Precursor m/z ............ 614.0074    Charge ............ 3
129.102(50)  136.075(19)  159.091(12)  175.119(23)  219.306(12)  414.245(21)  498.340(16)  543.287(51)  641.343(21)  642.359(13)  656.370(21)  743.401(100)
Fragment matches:
175.119 → y1+ +R
414.245 → y4+ +APA
543.287 → y5+ +E
656.370 → y6+ +L
743.401 → y7+ +S
641.343 → b5+
136.075 → immonium Y
Peptide: INHYIK[GG]TLSLEAPAR [90%]
Modifications: a diglycine remnant of ubiquitin on K6 | Molecular formula: C82H134N24O24 | Monoisotopic mass: 1839.0003 Da | Precursor mass error: +0.0 ppm | Intensity explained: 71% | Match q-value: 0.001 | From protein: ATP-binding cassette sub-family C member 5 (Abcc5, Q9R1X5) | Protein positions: 1162-1176 | Residues the ladder does not order: I1-I5, K6-L8, A12-A14

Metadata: The sample was taken from Mus musculus. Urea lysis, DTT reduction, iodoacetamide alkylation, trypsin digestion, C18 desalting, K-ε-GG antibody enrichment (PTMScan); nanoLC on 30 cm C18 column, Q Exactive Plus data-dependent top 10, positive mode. Experimental condition: material: macrophages; treatment: interleukin-4; extract: K-ε-GG ubiquitin remnant peptide enrichment. Proteins were digested with trypsin. Fragmentation technique: HCD.